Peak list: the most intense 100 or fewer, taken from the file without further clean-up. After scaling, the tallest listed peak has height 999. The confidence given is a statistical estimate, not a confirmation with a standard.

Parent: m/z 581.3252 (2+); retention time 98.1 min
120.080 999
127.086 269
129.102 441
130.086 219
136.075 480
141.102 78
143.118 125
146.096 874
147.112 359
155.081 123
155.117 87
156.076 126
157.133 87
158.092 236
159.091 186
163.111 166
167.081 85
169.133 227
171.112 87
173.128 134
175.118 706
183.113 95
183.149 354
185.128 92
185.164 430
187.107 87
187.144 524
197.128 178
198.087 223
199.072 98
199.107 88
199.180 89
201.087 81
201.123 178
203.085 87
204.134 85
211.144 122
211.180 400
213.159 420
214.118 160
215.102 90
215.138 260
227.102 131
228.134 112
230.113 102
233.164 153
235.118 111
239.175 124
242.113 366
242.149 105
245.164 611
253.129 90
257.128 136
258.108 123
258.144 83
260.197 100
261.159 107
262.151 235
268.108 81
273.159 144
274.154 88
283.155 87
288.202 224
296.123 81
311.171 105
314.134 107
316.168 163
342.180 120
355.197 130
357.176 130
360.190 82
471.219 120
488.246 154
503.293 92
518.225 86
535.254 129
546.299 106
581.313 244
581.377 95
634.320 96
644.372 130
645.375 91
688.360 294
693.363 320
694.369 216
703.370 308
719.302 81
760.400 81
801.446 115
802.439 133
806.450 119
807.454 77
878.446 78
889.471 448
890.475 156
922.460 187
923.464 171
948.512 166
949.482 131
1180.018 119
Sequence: VLAMLVQEMK - 0.90
PTMs: none
Elemental formula: C51H92N12O14S2
Theoretical neutral mass: 1160.6297 Da
Error: +5.3 ppm
Intensity explained: 13%
Protein match: Histone-lysine N-methyltransferase SETD1A (SETD1A, O15047)
Location: 794-803
Taxon: Homo sapiens
Measured neutral mass: 1160.636 Da
What each peak is: 129.10 y_1-H2O, 185.16 a_2, 213.16 b_2, 147.11 y_1, 130.09 y_1-NH3, 949.48 y_8, 535.25 y_4, 634.32 y_5, 518.23 y_4-NH3, 878.45 y_7

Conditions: Derived from Homo sapiens. Conditions of this sample: strain: OCI-AML5; material: cells. Proteolytic enzyme: trypsin. Spectra were recorded on Q Exactive HF using HCD fragmentation.